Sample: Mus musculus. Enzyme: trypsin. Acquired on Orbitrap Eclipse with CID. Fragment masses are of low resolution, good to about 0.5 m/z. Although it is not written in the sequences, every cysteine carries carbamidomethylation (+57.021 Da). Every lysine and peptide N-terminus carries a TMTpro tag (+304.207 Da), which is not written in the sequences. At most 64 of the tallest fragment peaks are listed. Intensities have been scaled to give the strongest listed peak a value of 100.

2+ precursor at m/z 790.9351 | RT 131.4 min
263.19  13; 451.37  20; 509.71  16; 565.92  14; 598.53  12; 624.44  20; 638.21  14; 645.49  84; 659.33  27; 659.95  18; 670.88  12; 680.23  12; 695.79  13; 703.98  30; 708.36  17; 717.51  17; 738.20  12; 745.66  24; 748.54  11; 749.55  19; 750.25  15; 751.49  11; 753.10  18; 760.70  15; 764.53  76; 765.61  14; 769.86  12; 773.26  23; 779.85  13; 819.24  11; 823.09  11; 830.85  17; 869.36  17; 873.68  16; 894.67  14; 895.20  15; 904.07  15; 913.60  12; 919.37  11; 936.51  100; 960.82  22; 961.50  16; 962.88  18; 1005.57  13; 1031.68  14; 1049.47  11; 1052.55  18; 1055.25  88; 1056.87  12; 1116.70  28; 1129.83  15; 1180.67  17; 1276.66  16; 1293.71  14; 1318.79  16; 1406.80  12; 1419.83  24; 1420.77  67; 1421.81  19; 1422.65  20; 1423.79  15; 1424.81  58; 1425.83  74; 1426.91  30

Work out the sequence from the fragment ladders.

The precursor m/z of 790.9351 at charge 2+ translates to a neutral mass of 1579.856 Da.

With water plus a proton (19.018) as the starting point, the y ladder from the C-terminus reads:
y? 645.49: +626.47 = a gap, left open
y? 760.70: +115.21 = D
y? 873.68: +112.98 = L/I
y? 1116.70: +243.02 = a gap that could be D + Q, or E + N, or G + W, or R + S
Between the last y ion and the whole peptide (MH+): 464.16 = C(+57.02) with the terminal +304.21

The b ladder begins at 1.007 (a proton) and is read from the N-terminus:
b? 708.36: +707.35 = a gap, left open
b? 936.51: +228.15 = a gap that could be D + L/I, or E + V, or M + P, or N + N
b? 1049.47: +112.96 = L/I
b? 1180.67: +131.20 = M
b? 1293.71: +113.04 = L/I
b? 1406.80: +113.09 = L/I
From the last b ion to the whole peptide (MH+, less water): 156.05 = R

Combined: C<243.02>LDLMLLR. These steps give only the mass of each gap. I and L are not distinguished.

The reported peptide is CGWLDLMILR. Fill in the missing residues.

The gap of 243.02 is GW, calculated 243.101.
Whole peptide: calculated 1579.854 Da, measured 1579.856.

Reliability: confident
Explained peaks: 645.49 [y(5)], 680.23 [a(3)], 708.36 [b(3)], 760.70 [y(6)], 873.68 [y(7)], 936.51 [b(5)], 1031.68 [b(6)-H2O], 1049.47 [b(6)], 1116.70 [y(9)], 1180.67 [b(7)], 1293.71 [b(8)], 1406.80 [b(9)]